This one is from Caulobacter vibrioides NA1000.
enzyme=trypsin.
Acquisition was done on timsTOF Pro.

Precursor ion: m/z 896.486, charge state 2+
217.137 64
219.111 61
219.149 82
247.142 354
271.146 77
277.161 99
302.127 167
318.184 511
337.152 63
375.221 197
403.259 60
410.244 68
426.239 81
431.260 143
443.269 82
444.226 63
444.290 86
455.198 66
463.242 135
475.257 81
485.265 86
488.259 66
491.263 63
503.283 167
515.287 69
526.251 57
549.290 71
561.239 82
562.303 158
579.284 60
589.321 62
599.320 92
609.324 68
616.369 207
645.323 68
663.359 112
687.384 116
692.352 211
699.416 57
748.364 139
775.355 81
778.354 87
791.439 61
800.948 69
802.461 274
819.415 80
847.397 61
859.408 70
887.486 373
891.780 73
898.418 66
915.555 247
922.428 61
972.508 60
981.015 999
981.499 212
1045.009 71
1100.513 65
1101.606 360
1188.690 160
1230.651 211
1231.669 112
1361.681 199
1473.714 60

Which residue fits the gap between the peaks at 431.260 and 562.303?
The gap equals 131.043 and corresponds to methionine (M), which has a residue mass of 131.040.

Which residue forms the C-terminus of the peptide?
Lysine, i.e. K.

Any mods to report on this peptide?
No, none.

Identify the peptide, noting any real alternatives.
1. VFALMEGEISVLQVEK: 0.99

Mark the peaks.
219.11 → internal FA
219.15 → a2
247.14 → b2
318.18 → b3
375.22 → y3
431.26 → b4
485.27 → y4-H2O
503.28 → y4
562.30 → b5
616.37 → y5
748.36 → b7
802.46 → y7
859.41 → b8-H2O
915.56 → y8
1101.61 → y10
1230.65 → y11
1361.68 → y12